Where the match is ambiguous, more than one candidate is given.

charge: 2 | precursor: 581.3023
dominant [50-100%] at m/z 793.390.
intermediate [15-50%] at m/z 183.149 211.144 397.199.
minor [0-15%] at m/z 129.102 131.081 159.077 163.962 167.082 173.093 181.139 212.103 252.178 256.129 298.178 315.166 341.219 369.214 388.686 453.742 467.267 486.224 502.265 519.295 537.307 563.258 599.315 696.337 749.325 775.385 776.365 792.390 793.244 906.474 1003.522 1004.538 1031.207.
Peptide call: SAPLPNDSQAR(+6.02), probability 99%
PTMs: a heavy SILAC label on R11
Chemical formula: C41[13C]6H78N16O18
Calculated mass: 1160.5881 Da
Error: +1.7 ppm
Backbone bonds with an ion: 7 of 10
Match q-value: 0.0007
From protein: Phosphatidylinositol 5-phosphate 4-kinase type-2 alpha (PIP4K2A, P48426)
Protein's organism: Homo sapiens
Observed mass: 1160.590 Da
Order taken from the database: S1-A2, N6-D7, S8-Q9
Assigned peaks:
131.081	a2
159.077	b2
181.139	y1
183.149	int. PL-CO
211.144	int. PL
212.103	int. PN
252.178	y2
256.129	b3
341.219	a4
369.214	b4
388.686	y7-NH3 2+
397.199	y7 2+
453.742	y8 2+
467.267	y4
502.265	y9 2+
696.337	y6
775.385	y7-H2O
776.365	y7-NH3
793.390	y7
906.474	y8
1003.522	y9

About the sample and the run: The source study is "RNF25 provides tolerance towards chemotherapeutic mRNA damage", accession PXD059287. The sample was prepared from Homo sapiens. The sample: strain: HAP1; material: cells; dose: 5 µM; time: 4 hours; extract: diGly (ubiquitin remnant) peptide enrichment. Enzyme used for proteolysis: trypsin. The spectra come from Q Exactive Plus, and fragmentation was by HCD.